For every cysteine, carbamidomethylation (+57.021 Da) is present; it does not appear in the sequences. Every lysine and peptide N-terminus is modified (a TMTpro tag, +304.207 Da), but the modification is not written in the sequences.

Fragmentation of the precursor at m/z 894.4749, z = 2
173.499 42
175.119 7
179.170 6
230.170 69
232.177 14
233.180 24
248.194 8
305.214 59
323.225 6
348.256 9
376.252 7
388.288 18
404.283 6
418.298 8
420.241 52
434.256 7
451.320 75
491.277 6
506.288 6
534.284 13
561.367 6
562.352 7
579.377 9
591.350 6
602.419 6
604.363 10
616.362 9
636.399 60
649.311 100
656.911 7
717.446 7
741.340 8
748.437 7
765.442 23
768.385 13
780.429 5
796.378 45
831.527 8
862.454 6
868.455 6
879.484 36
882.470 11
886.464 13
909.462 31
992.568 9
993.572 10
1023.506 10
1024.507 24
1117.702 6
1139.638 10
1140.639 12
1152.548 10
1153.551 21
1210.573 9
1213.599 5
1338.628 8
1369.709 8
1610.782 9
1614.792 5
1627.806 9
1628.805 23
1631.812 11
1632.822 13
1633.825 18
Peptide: DNDFINEGQK
Conf.: low, 50%
Alternative assignments: DNDFLNEGQK (low, 50%)
I/L variants: identical fragment masses.
Annotation, assuming the first: 649.311 is b3, 451.320 is y1, 636.399 is y3, 305.214 is cleaved tag, 420.241 is b1, 796.378 is b4, 879.484 is y5, 909.462 is b5, 765.442 is y4, 768.385 is a4, 534.284 is b2, 1140.639 is y7 13C, 1152.548 is b7, 1023.506 is b6, 993.572 is y6 13C, 1139.638 is y7, 579.377 is y2, 992.568 is y6, 562.352 is y2-NH3, 561.367 is y2-H2O, 862.454 is y5-NH3, 506.288 is a2

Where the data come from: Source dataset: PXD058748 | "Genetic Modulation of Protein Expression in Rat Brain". Sample origin: Rattus norvegicus. Conditions of this sample: material: whole brain. The proteins were cleaved with trypsin. Mass spectrometer: Orbitrap Fusion. Fragmentation method: HCD.